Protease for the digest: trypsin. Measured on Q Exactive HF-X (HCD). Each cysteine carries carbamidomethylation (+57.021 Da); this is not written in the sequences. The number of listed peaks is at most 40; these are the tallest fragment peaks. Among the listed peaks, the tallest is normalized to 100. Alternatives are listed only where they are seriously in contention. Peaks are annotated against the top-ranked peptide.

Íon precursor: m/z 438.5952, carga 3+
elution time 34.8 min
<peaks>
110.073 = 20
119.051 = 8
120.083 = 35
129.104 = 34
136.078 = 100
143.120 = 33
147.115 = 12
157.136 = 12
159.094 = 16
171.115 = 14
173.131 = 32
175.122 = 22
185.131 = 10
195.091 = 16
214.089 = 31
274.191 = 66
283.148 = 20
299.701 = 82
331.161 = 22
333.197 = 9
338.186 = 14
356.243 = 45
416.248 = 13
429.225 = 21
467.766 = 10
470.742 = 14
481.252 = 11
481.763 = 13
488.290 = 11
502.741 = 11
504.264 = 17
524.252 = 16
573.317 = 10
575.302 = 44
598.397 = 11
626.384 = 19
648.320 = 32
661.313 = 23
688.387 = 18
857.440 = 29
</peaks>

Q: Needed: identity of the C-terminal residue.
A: Lysine, i.e. K.

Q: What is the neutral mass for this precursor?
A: Subtract 1.00728 from the m/z and multiply the result by 3: 1312.764 Da.

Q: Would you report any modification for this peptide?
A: No modification to report.

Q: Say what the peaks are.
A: y5+ 575.302, y1-H2O+ 129.104, b5+ 626.384, y6+ 688.387, y4+ 504.264, imm. W 159.094, b3+ 416.248, y1+ 147.115, a5+ 598.397, y2+ 333.197

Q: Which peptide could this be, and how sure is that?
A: MRKPIIAGNWK
Probability correct: 99%

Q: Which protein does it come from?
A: Triosephosphate isomerase (tpiA, A0A2R7ZY68, Carnobacterium divergens), residues 1 to 11; it is shared, with other genes numbering 2.